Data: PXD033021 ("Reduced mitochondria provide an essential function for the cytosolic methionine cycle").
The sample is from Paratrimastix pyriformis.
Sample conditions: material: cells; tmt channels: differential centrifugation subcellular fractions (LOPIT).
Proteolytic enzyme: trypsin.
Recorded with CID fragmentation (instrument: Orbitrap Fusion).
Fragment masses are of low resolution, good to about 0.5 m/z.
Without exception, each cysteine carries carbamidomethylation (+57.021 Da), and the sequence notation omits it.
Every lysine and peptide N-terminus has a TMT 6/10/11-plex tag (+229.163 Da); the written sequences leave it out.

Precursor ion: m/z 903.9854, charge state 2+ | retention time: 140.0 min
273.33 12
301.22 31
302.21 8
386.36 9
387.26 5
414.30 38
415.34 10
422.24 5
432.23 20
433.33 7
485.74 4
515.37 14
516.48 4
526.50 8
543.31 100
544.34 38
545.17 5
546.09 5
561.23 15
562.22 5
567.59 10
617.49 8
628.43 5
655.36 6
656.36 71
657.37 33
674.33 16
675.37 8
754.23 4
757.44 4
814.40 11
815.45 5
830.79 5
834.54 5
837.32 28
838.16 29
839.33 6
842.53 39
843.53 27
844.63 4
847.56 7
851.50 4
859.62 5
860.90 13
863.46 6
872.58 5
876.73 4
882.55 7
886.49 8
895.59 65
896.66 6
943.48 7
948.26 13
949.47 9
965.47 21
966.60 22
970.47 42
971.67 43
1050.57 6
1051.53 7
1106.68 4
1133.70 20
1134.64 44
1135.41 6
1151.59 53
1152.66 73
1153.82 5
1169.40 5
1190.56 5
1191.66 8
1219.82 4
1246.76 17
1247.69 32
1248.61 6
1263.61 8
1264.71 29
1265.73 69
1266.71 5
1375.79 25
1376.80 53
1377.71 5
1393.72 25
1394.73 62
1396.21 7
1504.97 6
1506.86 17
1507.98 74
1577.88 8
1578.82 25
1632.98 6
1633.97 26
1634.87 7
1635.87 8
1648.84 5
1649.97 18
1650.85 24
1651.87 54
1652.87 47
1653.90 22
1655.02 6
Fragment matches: 432.23 (y3), 561.23 (y4), 674.33 (y5), 837.32 (y6), 965.47 (y7), 1151.59 (y8), 1264.71 (y9), 1393.72 (y10), 1506.86 (y11), 301.22 (b1), 414.30 (b2), 543.31 (b3), 656.36 (b4), 842.53 (b5), 970.47 (b6), 1133.70 (b7), 1246.76 (b8), 1375.79 (b9), 1632.98 (b11), 273.33 (a1), 386.36 (a2), 515.37 (a3), 628.43 (a4), 415.34 (b2 M+1), 433.33 (y3 M+1), 544.34 (b3 M+1), 562.22 (y4 M+1), 657.37 (b4 M+1), 675.37 (y5 M+1), 843.53 (b5 M+1)
Proposed peptide: AIELWQYIEQER
Chance of being right: 0.99
Chemical formula: C80[13C]4H128N19[15N]O24
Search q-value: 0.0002